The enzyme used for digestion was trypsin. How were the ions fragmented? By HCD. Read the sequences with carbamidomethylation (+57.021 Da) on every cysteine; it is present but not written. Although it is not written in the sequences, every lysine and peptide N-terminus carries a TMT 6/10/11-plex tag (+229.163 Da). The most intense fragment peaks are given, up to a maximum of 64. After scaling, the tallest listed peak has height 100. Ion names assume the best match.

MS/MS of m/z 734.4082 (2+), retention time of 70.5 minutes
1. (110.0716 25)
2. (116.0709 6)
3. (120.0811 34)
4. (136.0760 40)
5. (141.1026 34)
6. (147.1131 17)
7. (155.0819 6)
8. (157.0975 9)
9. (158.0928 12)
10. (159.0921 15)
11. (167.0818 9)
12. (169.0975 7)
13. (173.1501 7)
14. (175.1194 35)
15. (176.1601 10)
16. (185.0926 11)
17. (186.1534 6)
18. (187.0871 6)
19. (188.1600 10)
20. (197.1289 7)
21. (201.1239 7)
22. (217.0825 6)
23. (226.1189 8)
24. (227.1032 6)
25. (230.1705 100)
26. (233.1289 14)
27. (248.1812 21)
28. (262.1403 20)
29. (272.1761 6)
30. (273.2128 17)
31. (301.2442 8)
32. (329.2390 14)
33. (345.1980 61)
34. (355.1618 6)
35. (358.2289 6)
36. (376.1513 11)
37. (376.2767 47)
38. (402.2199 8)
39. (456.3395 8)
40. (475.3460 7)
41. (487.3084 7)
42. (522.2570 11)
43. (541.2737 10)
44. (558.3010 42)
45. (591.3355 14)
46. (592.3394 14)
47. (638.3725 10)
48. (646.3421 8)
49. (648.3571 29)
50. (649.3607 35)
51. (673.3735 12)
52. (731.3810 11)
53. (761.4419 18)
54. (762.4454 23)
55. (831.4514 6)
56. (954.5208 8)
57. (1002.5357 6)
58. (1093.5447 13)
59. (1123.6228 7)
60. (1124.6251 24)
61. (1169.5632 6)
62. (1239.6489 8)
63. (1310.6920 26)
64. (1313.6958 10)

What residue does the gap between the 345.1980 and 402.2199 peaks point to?
Between the peaks lies a gap of 57.0219, matching glycine (G), for which the residue mass is 57.0215.

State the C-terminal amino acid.
K (lysine).

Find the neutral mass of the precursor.
From (m/z − 1.00728) × 2 we get 1466.802 Da.

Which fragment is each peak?
376.2767	y1
638.3725	y3
1123.6228	y8
345.1980	b1
402.2199	b2
731.3810	b5
487.3084	a3
120.0811	Imm-F
230.1705	cleaved tag

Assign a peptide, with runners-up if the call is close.
  DGISEVFDK | 0.99

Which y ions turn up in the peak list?
y1, y3 and y8.

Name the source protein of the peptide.
Aconitate hydratase, mitochondrial (mAcon1, Q9VIE8), residues 438 to 446.

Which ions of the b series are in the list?
b1, b2 and b5.

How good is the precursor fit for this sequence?
Referenced to the computed m/z of 734.4084, the error is -0.3 ppm.